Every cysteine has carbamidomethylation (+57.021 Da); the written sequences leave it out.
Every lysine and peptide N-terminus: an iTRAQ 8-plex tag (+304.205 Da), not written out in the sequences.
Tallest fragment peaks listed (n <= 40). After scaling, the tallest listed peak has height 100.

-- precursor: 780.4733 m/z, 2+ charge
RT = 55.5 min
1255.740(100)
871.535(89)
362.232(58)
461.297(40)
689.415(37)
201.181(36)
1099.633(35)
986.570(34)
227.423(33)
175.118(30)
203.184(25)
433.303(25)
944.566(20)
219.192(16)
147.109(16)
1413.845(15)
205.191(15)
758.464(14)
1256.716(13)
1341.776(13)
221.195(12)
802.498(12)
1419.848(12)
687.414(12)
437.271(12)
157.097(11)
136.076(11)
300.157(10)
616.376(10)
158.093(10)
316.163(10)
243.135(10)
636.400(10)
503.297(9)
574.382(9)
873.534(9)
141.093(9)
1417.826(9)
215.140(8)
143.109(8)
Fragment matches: 175.118 -> y1 +R, 503.297 -> y5, 616.376 -> y6 +L, 687.414 -> y7 +A, 758.464 -> y8 +A, 871.535 -> y9 +L, 986.570 -> y10 +D, 1099.633 -> y11 +I, 362.232 -> b1 +G, 461.297 -> b2 +V, 574.382 -> b3 +I, 689.415 -> b4 +D, 802.498 -> b5 +L, 873.534 -> b6 +A, 944.566 -> b7 +A, 158.093 -> y1-NH3, 316.163 -> y3-NH3, 433.303 -> a2, 215.140 -> internal IT, 300.157 -> internal DLA
Candidate sequences:
1. GVIDLAALGITGR, very high, 99%
Molecular formula: C62[13C]7H122N19[15N]O20; Monoisotopic mass: 1558.9349 Da; Matched intensity: 56%; Backbone bonds with an ion: 9 of 12; Measured neutral mass: 1558.932 Da; Order taken from the database: G9-G12

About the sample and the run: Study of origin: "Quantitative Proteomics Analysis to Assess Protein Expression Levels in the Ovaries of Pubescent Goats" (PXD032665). The specimen is from Capra hircus. Sample conditions: strain: Anhui white goat; material: ovary; itraq mix: prepubertal and pubertal ovaries. Proteins were cut into peptides with trypsin. Data acquired on Q Exactive HF.